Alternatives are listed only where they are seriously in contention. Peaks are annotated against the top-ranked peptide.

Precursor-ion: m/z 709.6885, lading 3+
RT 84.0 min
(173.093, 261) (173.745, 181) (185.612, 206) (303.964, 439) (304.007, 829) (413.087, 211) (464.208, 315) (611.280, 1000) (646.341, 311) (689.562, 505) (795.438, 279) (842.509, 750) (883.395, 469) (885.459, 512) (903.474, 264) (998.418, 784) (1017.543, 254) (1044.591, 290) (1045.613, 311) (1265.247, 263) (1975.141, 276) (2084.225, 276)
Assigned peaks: 464.208 = y4, 611.280 = y5, 646.341 = b5, 883.395 = y8, 885.459 = b8-H2O, 903.474 = b8, 998.418 = y9
Possible identities:
1) VFVHYVGTLLDGSQFDSSR	fairly high
Elemental formula: C96H143N25O30
Monoisotopic mass: 2126.0433 Da
Precursor error: +0.2 ppm
Matched intensity: 41%
Cleavages seen: 6 of 18
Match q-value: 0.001
Protein match: peptidylprolyl isomerase (fkbp4, F8W2D1)
Precursor neutral mass: 2126.044 Da

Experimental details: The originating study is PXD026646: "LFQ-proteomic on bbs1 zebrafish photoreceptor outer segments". The sample was taken from Danio rerio. Recorded for this sample: material: photoreceptor outer segments (retina); genotype: wild type sibling; time: adult, 5 months; extract: sucrose gradient enriched outer segments. Proteins were cut into peptides with trypsin. Tandem mass spectra were obtained on Q Exactive HF by means of HCD fragmentation.